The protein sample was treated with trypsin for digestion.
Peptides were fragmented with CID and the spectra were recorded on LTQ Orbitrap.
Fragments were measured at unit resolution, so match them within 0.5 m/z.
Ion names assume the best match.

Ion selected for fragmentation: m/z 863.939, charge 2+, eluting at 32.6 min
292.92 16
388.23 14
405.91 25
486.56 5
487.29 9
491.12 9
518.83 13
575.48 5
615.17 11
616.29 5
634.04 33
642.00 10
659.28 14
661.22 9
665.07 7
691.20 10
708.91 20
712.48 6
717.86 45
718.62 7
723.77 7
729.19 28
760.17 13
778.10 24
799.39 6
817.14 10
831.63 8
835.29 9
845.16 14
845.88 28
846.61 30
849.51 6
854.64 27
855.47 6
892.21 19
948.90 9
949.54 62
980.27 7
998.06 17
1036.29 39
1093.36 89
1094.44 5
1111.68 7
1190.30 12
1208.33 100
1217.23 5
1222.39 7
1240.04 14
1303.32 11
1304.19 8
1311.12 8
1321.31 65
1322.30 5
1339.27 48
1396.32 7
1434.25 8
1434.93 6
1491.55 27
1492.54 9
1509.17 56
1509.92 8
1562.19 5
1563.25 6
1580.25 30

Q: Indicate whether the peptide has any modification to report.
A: None.

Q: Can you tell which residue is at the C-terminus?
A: Residue: lysine (K).

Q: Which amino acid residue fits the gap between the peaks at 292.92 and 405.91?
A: Gap 112.99: leucine or isoleucine (L/I), residue mass 113.08.

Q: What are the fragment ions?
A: 292.92 (b2); 405.91 (b3); 491.12 (a4); 518.83 (y10++); 615.17 (y6); 616.29 (y6 isotope); 634.04 (b5); 661.22 (y13++); 691.20 (b6); 717.86 (y14++); 729.19 (y7); 760.17 (b7-H2O); 778.10 (b7); 817.14 (b8-H2O); 835.29 (b8); 854.64 (prec-H2O++); 892.21 (y8); 980.27 (b9-H2O); 998.06 (b9); 1036.29 (y10); 1093.36 (y11); 1094.44 (y11 isotope); 1190.30 (y12-H2O); 1208.33 (y12); 1222.39 (b11-H2O); 1303.32 (y13-H2O); 1304.19 (y13-H2O isotope); 1321.31 (y13); 1339.27 (b12); 1396.32 (b13); 1491.55 (b14-H2O); 1492.54 (b14-H2O isotope)

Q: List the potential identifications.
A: YELLDGSGYNQVGIAK
Reliability: 0.99

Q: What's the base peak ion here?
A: m/z 1208.33 = y12; the last 12 residues (DGSGYNQVGIAK), charge 1+.

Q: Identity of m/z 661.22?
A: The peak at m/z 661.22 is assigned to y13++, which represents the last 13 residues (LDGSGYNQVGIAK), charge 2+.

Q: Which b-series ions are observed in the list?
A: b2, b3, b5, b6, b7, b8, b9, b12 and b13.